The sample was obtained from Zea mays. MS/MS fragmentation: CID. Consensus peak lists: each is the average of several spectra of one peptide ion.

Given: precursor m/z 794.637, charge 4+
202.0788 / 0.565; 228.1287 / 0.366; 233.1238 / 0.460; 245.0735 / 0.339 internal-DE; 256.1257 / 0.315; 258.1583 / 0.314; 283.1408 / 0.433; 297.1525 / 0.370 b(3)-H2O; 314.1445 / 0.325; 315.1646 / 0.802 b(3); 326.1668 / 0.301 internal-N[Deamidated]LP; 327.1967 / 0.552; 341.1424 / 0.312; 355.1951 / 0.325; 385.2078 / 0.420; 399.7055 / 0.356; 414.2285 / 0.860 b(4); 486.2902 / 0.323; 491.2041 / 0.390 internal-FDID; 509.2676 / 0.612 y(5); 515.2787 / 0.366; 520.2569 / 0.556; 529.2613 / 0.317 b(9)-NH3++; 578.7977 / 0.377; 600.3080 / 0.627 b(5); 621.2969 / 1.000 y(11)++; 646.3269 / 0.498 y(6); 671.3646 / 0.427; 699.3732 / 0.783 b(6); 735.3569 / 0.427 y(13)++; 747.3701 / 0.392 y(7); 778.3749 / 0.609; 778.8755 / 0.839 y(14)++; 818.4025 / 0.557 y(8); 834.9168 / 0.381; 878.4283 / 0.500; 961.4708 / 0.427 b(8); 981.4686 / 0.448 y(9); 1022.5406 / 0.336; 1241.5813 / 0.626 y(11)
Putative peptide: GKEVWVFDIDETSLSN[Deamidated]LPYYATHGFGTK
Conf.: probable, 90%
Modifications: deamidation on N16 | Theoretical neutral mass: 3174.5186 Da | Backbone bonds with an ion: 13 of 27